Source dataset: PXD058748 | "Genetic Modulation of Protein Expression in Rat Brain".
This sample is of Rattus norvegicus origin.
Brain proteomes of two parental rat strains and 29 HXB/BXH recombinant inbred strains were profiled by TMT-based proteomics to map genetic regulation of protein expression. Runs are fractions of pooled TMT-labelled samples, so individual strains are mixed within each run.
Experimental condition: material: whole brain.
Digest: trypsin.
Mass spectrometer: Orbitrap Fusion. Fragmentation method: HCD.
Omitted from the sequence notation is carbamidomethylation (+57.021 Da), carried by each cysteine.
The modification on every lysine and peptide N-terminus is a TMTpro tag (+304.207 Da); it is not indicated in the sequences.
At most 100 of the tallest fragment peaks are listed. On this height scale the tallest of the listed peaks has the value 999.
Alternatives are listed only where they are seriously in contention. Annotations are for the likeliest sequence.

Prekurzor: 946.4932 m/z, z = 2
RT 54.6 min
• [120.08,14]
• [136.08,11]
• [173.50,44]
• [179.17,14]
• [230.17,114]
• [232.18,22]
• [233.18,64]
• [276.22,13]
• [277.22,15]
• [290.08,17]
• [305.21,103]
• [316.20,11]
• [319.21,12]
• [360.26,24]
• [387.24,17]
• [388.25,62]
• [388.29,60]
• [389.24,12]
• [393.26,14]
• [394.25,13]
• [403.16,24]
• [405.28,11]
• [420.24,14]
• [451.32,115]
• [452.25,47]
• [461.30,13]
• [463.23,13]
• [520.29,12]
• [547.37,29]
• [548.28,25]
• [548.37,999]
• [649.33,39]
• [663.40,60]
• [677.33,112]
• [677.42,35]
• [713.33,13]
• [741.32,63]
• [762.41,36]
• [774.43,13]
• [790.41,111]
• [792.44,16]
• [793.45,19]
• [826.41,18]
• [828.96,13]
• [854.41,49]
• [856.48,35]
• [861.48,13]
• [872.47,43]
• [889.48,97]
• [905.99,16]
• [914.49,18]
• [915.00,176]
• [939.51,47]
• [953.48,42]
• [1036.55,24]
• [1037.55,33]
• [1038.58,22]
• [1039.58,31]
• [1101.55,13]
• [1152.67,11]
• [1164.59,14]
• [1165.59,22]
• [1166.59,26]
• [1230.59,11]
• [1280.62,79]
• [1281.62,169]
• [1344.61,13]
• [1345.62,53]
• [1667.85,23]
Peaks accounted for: 451.32 is y1 +K; 548.37 is y2 +P; 663.40 is y3 +D; 792.44 is y4 +E; 939.51 is y5 +F; 1038.58 is y6 +V; 452.25 is b1 +M[Oxidation]; 741.32 is b3 +CE; 854.41 is b4 +I; 953.48 is b5 +V; 1344.61 is b8 +FED; 774.43 is y4-18; 548.28 is b2-64; 677.33 is b3-64; 790.41 is b4-64; 889.48 is b5-64; 1036.55 is b6-64; 1165.59 is b7-64; 1280.62 is b8-64; 713.33 is a3; 826.41 is a4; 914.49 is prec-64^2; 290.08 is internal CE; 403.16 is internal CEI; 120.08 is immonium F; 305.21 is cleaved tag; 1166.59 is b7-64+i
Candidates, best first:
1. M[Oxidation]CEIVFEDPK - firm
Formula: C71[13C]14H136N14[15N]4O25S2
Calculated monoisotopic mass: 1890.9717 Da
Precursor error: +0.1 ppm
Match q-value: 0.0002
Precursor neutral mass: 1890.972 Da